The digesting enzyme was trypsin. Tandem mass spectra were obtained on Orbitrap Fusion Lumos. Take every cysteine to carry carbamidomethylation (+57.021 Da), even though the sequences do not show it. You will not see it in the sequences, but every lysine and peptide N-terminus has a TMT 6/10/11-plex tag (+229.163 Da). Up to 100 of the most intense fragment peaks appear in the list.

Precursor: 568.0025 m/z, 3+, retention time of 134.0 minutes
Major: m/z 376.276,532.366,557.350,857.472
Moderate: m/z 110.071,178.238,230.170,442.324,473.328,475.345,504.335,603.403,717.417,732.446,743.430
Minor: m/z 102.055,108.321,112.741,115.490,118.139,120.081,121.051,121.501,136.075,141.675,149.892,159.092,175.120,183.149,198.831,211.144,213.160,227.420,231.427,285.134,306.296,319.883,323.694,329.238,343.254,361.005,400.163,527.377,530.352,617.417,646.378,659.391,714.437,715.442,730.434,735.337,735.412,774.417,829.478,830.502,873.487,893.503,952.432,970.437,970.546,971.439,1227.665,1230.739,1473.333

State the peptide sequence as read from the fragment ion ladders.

The precursor has m/z 568.0025 and charge 3+, which gives a neutral mass of 1700.986 Da.

y series (read from the C-terminus; start 19.018, water plus a proton):
y1 376.276: +357.258 = K(+229.16)
y2 475.345: +99.069 = V
y3 532.366: +57.021 = G
y4 603.403: +71.037 = A
y5 732.446: +129.043 = E
Remainder from the last y ion to MH+: 969.55 = residues left unassigned

Here is the b series, read from the N-terminus and starting from a proton (1.007):
b1 343.254: +342.247 = L/I with the terminal +229.16
b2 442.324: +99.070 = V
b3 557.350: +115.026 = D
b4 743.430: +186.080 = W
b5 857.472: +114.042 = N
b(n) 1227.665: +370.193 = residues left unassigned
Beyond the last b ion, up to the whole peptide (MH+, less water): 456.32 = a gap consistent with K(+229.16) + V

The complement of y 732.446 lies 113.08 from b 857.472: L/I

LVDWNLEAGVK matches; calculated mass 1700.987 Da. The ladders do not distinguish L from I.

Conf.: very high
Explained peaks: 376.276 = y1, 475.345 = y2, 532.366 = y3, 603.403 = y4, 732.446 = y5, 343.254 = b1, 442.324 = b2, 557.350 = b3, 743.430 = b4, 857.472 = b5, 1227.665 = b9, 714.437 = y5-H2O, 829.478 = a5, 102.055 = immonium E, 159.092 = immonium W, 230.170 = tag ion